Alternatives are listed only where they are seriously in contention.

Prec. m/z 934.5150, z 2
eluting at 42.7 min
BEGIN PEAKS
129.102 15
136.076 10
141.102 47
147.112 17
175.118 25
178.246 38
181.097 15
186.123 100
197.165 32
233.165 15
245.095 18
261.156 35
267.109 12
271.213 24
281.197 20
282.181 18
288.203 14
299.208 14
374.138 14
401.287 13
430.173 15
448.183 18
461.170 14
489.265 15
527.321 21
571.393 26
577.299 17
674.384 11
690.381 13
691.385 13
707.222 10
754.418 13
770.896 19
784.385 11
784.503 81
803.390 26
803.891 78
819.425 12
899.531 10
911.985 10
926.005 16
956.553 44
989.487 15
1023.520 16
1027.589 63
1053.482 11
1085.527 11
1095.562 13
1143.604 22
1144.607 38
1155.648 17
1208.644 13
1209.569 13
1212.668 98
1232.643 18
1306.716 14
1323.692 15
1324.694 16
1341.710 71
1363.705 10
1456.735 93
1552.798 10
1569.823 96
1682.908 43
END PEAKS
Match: K(cam)LLDEGQAGDNVGLLLR (55%); or (cam)-KLLDEGQAGDNVGLLLR (35%)
Positional isomers that this scan does not fully resolve.
Source protein: Elongation factor Tu (tuf, A0A2G9IHV0)
Location: 265-281
Observed mass: 1867.015 Da
Ions assigned, taking the likeliest candidate:
175.118	y1+
288.203	y2+
401.287	y3+
571.393	y5+
784.503	y7+
899.531	y8+
956.553	y9+
1027.589	y10+
1155.648	y11+
1212.668	y12+
1341.710	y13+
1456.735	y14+
1569.823	y15+
1682.908	y16+
299.208	b2+
527.321	b4+
1323.692	y13-H2O+
1324.694	y13-NH3+
1552.798	y15-NH3+
281.197	b2-H2O+
282.181	b2-NH3+
271.213	a2+
926.005	p-NH3++

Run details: The specimen is from Prevotella intermedia ATCC 25611 = DSM 20706. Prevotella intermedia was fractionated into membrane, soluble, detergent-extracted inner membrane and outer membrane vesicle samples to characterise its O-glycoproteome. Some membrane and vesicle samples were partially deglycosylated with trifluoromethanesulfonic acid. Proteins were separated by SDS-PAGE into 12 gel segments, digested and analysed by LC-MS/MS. Recorded for this sample: strain: ATCC 25611. enzyme=trypsin. Note that the instrument was Orbitrap Fusion Lumos.